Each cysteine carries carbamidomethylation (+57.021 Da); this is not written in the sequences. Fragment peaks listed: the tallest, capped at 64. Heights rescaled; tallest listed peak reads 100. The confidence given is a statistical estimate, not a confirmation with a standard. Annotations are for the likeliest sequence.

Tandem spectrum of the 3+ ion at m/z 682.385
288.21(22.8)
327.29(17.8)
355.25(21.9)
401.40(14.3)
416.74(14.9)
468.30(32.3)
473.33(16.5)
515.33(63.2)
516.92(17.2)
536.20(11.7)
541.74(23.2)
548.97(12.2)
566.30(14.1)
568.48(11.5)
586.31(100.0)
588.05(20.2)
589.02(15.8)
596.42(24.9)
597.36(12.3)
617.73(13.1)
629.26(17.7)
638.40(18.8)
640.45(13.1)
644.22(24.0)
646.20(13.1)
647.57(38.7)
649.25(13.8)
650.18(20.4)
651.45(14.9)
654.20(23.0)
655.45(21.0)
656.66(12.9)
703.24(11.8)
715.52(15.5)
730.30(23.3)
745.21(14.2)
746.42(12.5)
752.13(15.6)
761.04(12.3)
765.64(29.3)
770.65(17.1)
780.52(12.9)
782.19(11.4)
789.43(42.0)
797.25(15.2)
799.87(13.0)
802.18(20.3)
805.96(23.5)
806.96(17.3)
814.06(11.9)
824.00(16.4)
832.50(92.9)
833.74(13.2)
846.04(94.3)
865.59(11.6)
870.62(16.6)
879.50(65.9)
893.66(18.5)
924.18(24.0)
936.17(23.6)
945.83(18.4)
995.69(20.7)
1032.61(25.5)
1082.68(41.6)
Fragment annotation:
y2: 288.21
a4: 327.29
b4: 355.25
y3: 401.40
y7++: 416.74
b5: 468.30
y8++: 473.33
y4: 515.33
y9++: 516.92
y10++: 566.30
y5: 586.31
b7: 596.42
b7 iso1: 597.36
a8: 655.45
b16++: 730.30
y15++: 761.04
y16++: 789.43
b18-H2O++: 814.06
y7: 832.50
y17++: 846.04
b19-H2O++: 870.62
b19++: 879.50
y19++: 924.18
b20++: 936.17
y9: 1032.61
Rank 1: VVGVIGASGSSVSIM(ox)VANILR, near certain
PTMs: oxidation on M15
Theoretical neutral mass: 2044.1351 Da
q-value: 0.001
Measured neutral mass: 2044.133 Da
Order not fixed by the main ion series: G3-V4, S8-S11, M15-V16

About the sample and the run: Species in the dataset: Mus musculus and Rattus norvegicus. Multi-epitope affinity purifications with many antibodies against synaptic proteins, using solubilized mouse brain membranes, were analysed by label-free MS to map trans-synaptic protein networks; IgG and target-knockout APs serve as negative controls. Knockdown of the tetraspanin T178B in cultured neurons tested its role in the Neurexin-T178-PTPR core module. Experimental condition: material: brain membrane fraction; treatment: affinity purification with anti-GRM4; method: Orbitrap Elite, CID top10. Cleavage enzyme: trypsin. Frag. method: CID. Fragments were measured at unit resolution, so match them within 0.5 m/z.